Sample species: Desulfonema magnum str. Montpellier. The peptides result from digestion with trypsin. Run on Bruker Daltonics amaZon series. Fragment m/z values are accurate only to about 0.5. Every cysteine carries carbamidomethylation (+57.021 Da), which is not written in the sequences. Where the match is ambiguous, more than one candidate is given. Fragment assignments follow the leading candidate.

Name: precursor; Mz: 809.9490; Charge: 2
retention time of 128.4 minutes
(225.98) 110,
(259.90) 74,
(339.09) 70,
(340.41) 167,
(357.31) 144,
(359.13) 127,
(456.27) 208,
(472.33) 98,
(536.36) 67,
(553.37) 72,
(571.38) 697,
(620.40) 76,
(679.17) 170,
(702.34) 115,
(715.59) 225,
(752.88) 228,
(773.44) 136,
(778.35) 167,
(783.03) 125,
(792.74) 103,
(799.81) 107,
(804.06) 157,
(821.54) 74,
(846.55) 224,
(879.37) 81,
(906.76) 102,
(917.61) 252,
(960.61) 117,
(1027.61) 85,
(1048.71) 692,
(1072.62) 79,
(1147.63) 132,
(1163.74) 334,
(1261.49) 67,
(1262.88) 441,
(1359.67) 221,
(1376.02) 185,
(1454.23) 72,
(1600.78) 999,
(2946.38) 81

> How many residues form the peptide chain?
14 residues long.

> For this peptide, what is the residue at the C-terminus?
It is lysine (K).

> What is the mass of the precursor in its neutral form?
1617.883 Da, the result of (m/z minus 1.00728) times 2.

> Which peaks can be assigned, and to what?
y3 +VLK = 359.13; y4 +I = 472.33; y6 +NE = 715.59; y7 +M = 846.55; y8 +A = 917.61; y9 +M = 1048.71; y10 +D = 1163.74; y11 +V = 1262.88; y12 +I = 1376.02; y13²⁺ +K = 752.88; b3 +DKI = 357.31; b4 +V = 456.27; b5 +D = 571.38; b6 +M = 702.34; b7 +A = 773.44; b10 +MNE = 1147.63; b12 +IV = 1359.67; b2-H2O = 225.98; b3-H2O = 339.09; b3-NH3 = 340.41; b5-H2O = 553.37

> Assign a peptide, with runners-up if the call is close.
DKIVDMAMNEIVLK (confidence 99%)

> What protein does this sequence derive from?
Beta-ketoacyl-ACP reductase (dnm_055550, A0A975BQT5), residues 200 to 213.

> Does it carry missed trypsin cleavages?
1, C-terminal to K2.

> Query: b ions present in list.
b3, b4, b5, b6, b7, b10 and b12.

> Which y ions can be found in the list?
y3, y4, y6, y7, y8, y9, y10, y11, y12 and y13.